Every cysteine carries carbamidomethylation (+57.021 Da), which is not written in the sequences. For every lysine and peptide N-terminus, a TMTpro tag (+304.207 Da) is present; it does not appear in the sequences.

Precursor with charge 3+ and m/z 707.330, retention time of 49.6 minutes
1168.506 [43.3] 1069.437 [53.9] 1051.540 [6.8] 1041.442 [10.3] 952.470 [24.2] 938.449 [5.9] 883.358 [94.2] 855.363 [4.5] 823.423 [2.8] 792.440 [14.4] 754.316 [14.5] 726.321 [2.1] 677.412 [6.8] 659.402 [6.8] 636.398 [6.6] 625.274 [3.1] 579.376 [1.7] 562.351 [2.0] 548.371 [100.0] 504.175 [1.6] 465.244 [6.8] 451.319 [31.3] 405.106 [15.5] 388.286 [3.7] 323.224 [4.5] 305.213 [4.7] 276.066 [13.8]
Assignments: 548.37 y(2), 883.36 b(4), 1069.44 b(5), 1168.51 b(6), 451.32 y(1), 952.47 y(5), 405.11 int(CDE), 754.32 b(3), 792.44 y(4), 276.07 int(CD), 1041.44 a(5), 659.40 y(3)-H2O, 1051.54 y(6), 677.41 y(3), 465.24 b(1), 305.21 cleaved tag, 855.36 a(4), 625.27 b(2), 726.32 a(3), 504.18 int(VCDE)
Proposed peptides:
* CCEEWVCDEPK [confident, 99%]
Modified residues: only the fixed ones
Molecular formula: C77[13C]14H140N18[15N]4O29S3
Calculated monoisotopic mass: 2118.9670 Da
Backbone bonds with an ion: 10 of 10
Protein's organism: Homo sapiens
Residues the ladder does not order: none

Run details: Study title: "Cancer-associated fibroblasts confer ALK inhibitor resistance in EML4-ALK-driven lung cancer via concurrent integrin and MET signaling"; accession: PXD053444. Species: Homo sapiens. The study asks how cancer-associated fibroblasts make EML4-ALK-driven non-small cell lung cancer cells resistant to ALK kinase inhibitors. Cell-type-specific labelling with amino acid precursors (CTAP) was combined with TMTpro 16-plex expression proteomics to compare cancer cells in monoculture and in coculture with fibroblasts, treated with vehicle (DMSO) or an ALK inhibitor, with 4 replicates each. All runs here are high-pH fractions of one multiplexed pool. Urea lysis, reduction/alkylation, Lys-C digestion, TMTpro 16-plex labelling, pooling, high-pH reversed-phase fractionation into 24 concatenated fractions; nanoLC C18 120-min gradient, Q Exactive HF-X, top-20 DDA. Sample conditions: run type: fraction series; extract: whole proteome (no phospho-enrichment); tmt channels: vehicle (DMSO) or ALK inhibitor (AL1), monoculture or coculture with fibroblasts, 4 replicates each; fraction: 06.